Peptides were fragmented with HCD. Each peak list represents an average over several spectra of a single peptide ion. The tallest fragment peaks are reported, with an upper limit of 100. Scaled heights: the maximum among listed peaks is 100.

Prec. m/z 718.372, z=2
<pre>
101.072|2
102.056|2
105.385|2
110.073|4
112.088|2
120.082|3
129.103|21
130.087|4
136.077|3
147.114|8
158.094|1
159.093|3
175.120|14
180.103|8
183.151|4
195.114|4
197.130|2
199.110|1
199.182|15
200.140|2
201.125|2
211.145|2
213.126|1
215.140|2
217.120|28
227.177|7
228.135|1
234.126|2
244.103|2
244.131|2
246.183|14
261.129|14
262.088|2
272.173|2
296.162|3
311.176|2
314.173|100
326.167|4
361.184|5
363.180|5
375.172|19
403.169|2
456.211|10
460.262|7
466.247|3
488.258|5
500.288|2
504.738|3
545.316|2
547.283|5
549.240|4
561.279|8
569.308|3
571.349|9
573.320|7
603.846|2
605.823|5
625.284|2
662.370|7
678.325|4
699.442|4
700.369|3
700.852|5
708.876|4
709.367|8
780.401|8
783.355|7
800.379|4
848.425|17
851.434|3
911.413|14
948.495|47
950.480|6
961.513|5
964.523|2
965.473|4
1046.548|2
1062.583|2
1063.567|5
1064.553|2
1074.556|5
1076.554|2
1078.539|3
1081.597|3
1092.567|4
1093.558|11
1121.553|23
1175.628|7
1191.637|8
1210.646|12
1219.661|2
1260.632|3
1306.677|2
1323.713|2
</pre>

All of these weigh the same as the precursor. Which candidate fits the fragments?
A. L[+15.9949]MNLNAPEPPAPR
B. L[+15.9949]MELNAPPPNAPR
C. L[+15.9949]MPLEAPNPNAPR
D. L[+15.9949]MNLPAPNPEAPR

Answer: D
Match counts for b and y ions: 9 for A, 7 for B, 8 for C and 11 for D.

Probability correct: 0.99
Peak identities: {"102.056": "imm. E", "112.088": "imm. R-NH3", "158.094": "y1-NH3", "175.120": "y1", "261.129": "b2", "272.173": "y2", "375.172": "b3", "460.262": "a4", "488.258": "b4", "569.308": "y5", "709.367": "p-H2O++", "780.401": "y7", "851.434": "y8", "948.495": "y9", "1175.628": "y11", "1306.677": "y12"}